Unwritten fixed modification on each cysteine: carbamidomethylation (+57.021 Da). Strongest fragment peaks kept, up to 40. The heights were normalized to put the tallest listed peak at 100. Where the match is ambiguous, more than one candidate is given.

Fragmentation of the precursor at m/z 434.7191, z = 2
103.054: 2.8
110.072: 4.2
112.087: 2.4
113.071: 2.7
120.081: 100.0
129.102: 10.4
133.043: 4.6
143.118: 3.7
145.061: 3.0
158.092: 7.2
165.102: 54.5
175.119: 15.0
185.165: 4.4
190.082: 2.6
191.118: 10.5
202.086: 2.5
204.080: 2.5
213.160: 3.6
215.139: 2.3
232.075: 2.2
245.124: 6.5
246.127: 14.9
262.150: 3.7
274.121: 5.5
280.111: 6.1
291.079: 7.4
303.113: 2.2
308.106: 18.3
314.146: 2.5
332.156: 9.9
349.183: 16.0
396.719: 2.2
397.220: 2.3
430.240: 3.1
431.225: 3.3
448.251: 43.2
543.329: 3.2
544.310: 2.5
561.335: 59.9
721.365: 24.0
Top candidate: FCIVSSR - 0.99
Calculated monoisotopic mass: 867.4273 Da; Error: -4.2 ppm; Neutral mass: 867.424 Da; Residues whose order the peaks leave open: none
Peak assignments:
ion	m/z
R-NH3 immonium	112.087
F immonium	120.081
C(cam) immonium	133.043
y1-NH3	158.092
y1	175.119
internal IV-CO	185.165
internal IV	213.160
y2-NH3	245.124
internal CI-CO	246.127
y2	262.150
internal CI	274.121
a2	280.111
b2	308.106
y3-NH3	332.156
y3	349.183
y4-H2O	430.240
y4-NH3	431.225
y4	448.251
y5-H2O	543.329
y5-NH3	544.310
y5	561.335
y6	721.365

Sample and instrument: This sample is of Methylomonas sp. origin. Recorded for this sample: strain: DH-1; material: cells; medium: nitrate mineral salts medium with 20% methane. Digestion: trypsin. Note that the data were acquired on Q Exactive Plus with HCD fragmentation.